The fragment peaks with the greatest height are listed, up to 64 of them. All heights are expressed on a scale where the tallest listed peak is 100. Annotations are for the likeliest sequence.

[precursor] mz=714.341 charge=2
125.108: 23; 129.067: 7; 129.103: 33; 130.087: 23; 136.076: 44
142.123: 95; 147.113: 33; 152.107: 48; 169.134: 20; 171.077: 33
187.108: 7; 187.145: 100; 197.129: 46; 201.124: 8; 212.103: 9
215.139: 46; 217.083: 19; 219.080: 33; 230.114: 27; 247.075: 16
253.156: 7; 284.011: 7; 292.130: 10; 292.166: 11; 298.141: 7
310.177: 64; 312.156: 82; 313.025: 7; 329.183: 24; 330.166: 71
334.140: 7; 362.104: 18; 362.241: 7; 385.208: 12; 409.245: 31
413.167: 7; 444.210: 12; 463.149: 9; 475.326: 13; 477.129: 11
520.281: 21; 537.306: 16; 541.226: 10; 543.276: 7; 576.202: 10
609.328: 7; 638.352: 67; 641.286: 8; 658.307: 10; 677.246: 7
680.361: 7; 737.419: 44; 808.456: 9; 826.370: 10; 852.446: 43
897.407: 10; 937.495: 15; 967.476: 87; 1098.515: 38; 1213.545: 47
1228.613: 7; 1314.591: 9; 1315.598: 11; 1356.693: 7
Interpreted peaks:
147.113	y1 +K
310.177	y2 +Y
409.245	y3 +V
537.306	y4 +Q
638.352	y5 +T
737.419	y6 +V
852.446	y7 +D
967.476	y8 +D
1098.515	y9 +M
1213.545	y10 +D
1314.591	y11 +T
215.139	b2 +LT
330.166	b3 +D
129.103	y1-18
130.087	y1-17
292.166	y2-18
520.281	y4-17
197.129	b2-18
312.156	b3-18
187.145	a2
201.124	internal VT
212.103	internal TQ-18
217.083	internal TD
219.080	internal DM-28
230.114	internal TQ
247.075	internal DM
329.183	internal VTQ
362.104	internal DMD
444.210	internal DVTQ
463.149	internal TDMD
477.129	internal DMDD
136.076	imm(Y)
1315.598	y11 iso1
Proposed sequence: LTDMDDVTQVYK [99%]
Mods: none
Chemical formula: C61H98N14O23S
Theoretical neutral mass: 1426.6650 Da
Explained intensity: 72%
Backbone bonds with an ion: 11 of 11
Protein: NUAK family SNF1-like kinase 1 (NUAK1, O60285)
Residues: 640-651
Protein's organism: Homo sapiens
Order not fixed by the main ion series: none

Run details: The sample analysed here came from Homo sapiens. The method of fragmentation was HCD.